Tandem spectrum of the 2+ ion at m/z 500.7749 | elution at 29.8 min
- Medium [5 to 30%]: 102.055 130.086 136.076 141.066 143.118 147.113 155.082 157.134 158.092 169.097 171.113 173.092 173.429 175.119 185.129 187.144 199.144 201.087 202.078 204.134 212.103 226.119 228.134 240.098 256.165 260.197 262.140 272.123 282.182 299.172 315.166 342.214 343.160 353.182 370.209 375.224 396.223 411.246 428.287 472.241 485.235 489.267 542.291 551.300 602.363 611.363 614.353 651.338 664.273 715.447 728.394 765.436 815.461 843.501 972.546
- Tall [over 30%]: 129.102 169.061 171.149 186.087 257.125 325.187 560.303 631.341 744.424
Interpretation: ANALAANLDK
Confidence in the match: 99%
Modified residues: none
Elemental formula: C42H73N13O15
Monoisotopic mass: 999.5349 Da
Cleavages seen: 8 of 9
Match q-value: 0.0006
Residues the ladder does not order: A1-N2
What each peak is:
- 147.113: y1
- 262.140: y2
- 375.224: y3
- 489.267: y4
- 560.303: y5
- 631.341: y6
- 744.424: y7
- 815.461: y8
- 186.087: b2
- 257.125: b3
- 370.209: b4
- 129.102: y1-H2O
- 130.086: y1-NH3
- 472.241: y4-NH3
- 542.291: y5-H2O
- 169.061: b2-NH3
- 240.098: b3-NH3
- 353.182: b4-NH3
- 158.092: a2
- 342.214: a4
- 157.134: int(AL-CO)
- 185.129: int(AL)
- 228.134: int(NL)
- 256.165: int(ALA)
- 299.172: int(NAL)
- 343.160: int(NLD)

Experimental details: Foodcrust extracted in 6 M GuHCl, reduced/alkylated (TCEP/CAA), SP3 bead clean-up, trypsin digestion, C18 ZipTip desalting; nanoLC C18 on Orbitrap Fusion, positive mode DDA top12, HCD. Digestion of the proteins employed trypsin. MS/MS on Orbitrap Fusion, fragmentation by HCD.